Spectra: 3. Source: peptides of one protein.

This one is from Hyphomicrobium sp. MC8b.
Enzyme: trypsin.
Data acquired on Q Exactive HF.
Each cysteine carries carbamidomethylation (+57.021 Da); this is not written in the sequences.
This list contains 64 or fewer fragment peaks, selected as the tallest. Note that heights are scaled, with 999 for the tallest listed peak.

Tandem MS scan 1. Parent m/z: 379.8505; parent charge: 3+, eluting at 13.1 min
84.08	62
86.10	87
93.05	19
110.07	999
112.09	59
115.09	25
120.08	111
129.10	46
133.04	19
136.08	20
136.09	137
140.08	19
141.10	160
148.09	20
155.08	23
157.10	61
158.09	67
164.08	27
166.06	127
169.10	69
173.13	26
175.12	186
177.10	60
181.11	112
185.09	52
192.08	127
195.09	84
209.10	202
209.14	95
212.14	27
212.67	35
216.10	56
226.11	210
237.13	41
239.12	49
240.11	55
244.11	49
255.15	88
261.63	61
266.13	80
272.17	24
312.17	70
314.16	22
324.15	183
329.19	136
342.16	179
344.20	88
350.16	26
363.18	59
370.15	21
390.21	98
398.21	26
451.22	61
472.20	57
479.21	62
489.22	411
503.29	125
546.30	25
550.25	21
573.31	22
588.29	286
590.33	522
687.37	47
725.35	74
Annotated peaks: 175.12 is y1+ +R, 272.17 is y2+ +P, 329.19 is y3+ +G, 489.22 is y4+ +C, 588.29 is y5+ +V, 725.35 is y6+ +H, 363.18 is y6++, 209.10 is b2+ +AH, 266.13 is b3+ +G, 550.25 is b5+ +FH, 158.09 is y1-NH3+, 255.15 is y2-NH3+, 312.17 is y3-NH3+, 472.20 is y4-NH3+, 181.11 is a2+, 155.08 is GP internal, 195.09 is HG internal, 209.14 is HV-CO internal, 237.13 is HV internal, 342.16 is HGF internal, 479.21 is HGFH internal, 110.07 is H immonium, 112.09 is R-NH3 immonium, 120.08 is F immonium, 133.04 is C(cam) immonium
Candidate sequences:
#1 AHGFHVCGPR (very strong)

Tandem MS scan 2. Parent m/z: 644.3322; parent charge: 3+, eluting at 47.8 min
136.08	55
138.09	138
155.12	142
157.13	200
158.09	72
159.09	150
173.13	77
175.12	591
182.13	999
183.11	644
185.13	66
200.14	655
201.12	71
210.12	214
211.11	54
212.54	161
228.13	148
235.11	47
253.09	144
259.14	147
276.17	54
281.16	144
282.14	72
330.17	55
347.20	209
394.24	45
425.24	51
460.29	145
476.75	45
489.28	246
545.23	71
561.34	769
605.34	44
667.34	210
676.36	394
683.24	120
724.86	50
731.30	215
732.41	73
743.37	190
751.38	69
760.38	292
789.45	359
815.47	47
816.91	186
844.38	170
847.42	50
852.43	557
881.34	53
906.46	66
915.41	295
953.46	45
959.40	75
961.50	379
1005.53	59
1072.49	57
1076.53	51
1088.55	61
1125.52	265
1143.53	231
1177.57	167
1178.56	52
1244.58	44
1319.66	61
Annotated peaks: 175.12 is y1+ +R, 276.17 is y2+ +T, 347.20 is y3+ +A, 460.29 is y4+ +L, 561.34 is y5+ +T, 676.36 is y6+ +D, 789.45 is y7+ +I, 961.50 is y9+ +GD, 1076.53 is y10+ +D, 1177.57 is y11+ +T, 667.34 is y12++ +R, 724.86 is y13++ +D, 760.38 is y14++ +A, 816.91 is y15++ +L, 852.43 is y16++ +A, 228.13 is b2+ +QV, 158.09 is y1-NH3+, 259.14 is y2-NH3+, 330.17 is y3-NH3+, 751.38 is y14-H2O++, 210.12 is b2-H2O+, 211.11 is b2-NH3+, 281.16 is b3-H2O+, 282.14 is b3-NH3+, 394.24 is b4-H2O+, 953.46 is b9-NH3+, 476.75 is b9-H2O++, 1125.52 is b11-NH3+, 200.14 is a2+, 157.13 is AL-CO internal, 185.13 is AL internal
Candidate sequences:
#1 QVALADRTDGDIDTLATR (very strong)

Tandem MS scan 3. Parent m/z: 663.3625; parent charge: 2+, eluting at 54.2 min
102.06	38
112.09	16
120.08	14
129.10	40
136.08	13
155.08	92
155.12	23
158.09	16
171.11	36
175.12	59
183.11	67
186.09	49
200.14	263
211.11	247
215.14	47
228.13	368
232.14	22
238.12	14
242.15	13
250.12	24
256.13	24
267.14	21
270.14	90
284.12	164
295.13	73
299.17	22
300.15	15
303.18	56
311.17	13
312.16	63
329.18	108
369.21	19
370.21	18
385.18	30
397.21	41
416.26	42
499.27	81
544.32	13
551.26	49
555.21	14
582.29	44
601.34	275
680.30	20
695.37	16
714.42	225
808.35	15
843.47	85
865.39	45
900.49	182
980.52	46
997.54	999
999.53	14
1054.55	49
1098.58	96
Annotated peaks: 175.12 is y1+ +R, 232.14 is y2+ +G, 303.18 is y3+ +A, 416.26 is y4+ +I, 544.32 is y5+ +Q, 601.34 is y6+ +G, 714.42 is y7+ +I, 843.47 is y8+ +E, 900.49 is y9+ +G, 997.54 is y10+ +P, 499.27 is y10++, 1098.58 is y11+ +T, 228.13 is b2+ +NL, 329.18 is b3+ +T, 158.09 is y1-NH3+, 980.52 is y10-NH3+, 211.11 is b2-NH3+, 311.17 is b3-H2O+, 312.16 is b3-NH3+, 200.14 is a2+, 155.08 is PG internal, 171.11 is IG internal, 186.09 is GQ internal, 215.14 is LT internal, 238.12 is TPG-H2O internal, 242.15 is QI internal, 256.13 is TPG internal, 284.12 is PGE internal, 299.17 is IGQ internal, 300.15 is GEI internal, 369.21 is LTPG internal, 370.21 is GQIA internal, 397.21 is PGEI internal, 582.29 is PGEIGQ internal, 102.06 is E immonium, 112.09 is R-NH3 immonium
Candidate sequences:
#1 NLTPGEIGQIAGR (very strong)

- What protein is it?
  Helicase (HYPDE_38983, N0BGA4, Hyphomicrobium denitrificans).

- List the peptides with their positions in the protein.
  NLTPGEIGQIAGR (254-266), QVALADRTDGDIDTLATR (409-426), AHGFHVCGPR (732-741).

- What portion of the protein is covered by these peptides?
  41 of 1017 amino acid residues (4%).